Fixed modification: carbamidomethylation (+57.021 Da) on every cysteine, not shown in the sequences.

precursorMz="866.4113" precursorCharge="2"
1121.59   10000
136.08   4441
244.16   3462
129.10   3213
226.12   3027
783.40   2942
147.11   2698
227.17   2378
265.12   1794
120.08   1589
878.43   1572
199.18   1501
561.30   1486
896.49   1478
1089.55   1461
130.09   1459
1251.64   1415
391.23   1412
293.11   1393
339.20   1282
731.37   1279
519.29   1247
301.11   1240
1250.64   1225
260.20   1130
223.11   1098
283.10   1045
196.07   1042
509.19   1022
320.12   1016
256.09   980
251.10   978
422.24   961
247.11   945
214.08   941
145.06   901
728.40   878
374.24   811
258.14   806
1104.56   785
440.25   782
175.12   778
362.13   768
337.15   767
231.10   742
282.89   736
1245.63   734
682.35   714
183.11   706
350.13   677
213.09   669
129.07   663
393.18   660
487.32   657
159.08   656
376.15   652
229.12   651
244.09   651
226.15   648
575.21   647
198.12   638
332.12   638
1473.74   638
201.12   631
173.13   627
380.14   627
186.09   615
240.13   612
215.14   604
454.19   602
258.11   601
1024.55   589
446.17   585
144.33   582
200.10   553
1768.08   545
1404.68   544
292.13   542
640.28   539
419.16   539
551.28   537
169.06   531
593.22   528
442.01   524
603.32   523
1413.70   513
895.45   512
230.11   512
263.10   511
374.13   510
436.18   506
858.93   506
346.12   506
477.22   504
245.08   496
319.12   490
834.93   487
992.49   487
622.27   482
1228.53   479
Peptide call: GSSSYEPQITYQFPK, 0.99
PTMs: none; Calculated mass: 1730.8152 Da; Bond coverage: 12 of 14; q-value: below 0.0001; Residues whose order the peaks leave open: G1-S2
Explained peaks: y9 at 1121.59 | imm. Y at 136.08 | y2 at 244.16 | y1-H2O at 129.10 | y6 at 783.40 | y1 at 147.11 | imm. F at 120.08 | y9^2 at 561.30 | y7 at 896.49 | y1-NH3 at 130.09 | y10 isotope at 1251.64 | y3 at 391.23 | int(PQI) at 339.20 | int(PQITYQ) at 731.37 | y4 at 519.29 | b4-H2O at 301.11 | y10 at 1250.64 | b3-H2O at 214.08 | b2 at 145.06 | y9-NH3 at 1104.56 | int(PQIT) at 440.25 | int(SYE-H2O) at 362.13 | y5 at 682.35 | int(TYQ) at 393.18 | y2-H2O at 226.15 | int(SYE) at 380.14 | y8 at 1024.55 | b6-H2O at 593.22 | y11 at 1413.70 | b4 at 319.12

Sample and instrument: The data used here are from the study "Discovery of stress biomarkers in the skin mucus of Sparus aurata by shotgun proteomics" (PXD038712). Source species: Sparus aurata. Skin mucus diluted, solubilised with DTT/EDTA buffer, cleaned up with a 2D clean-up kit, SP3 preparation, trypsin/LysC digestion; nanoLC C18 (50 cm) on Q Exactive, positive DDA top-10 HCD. Experimental condition: material: skin mucus; treatment: hypoxia. The protease here was trypsin. The instrument was Q Exactive.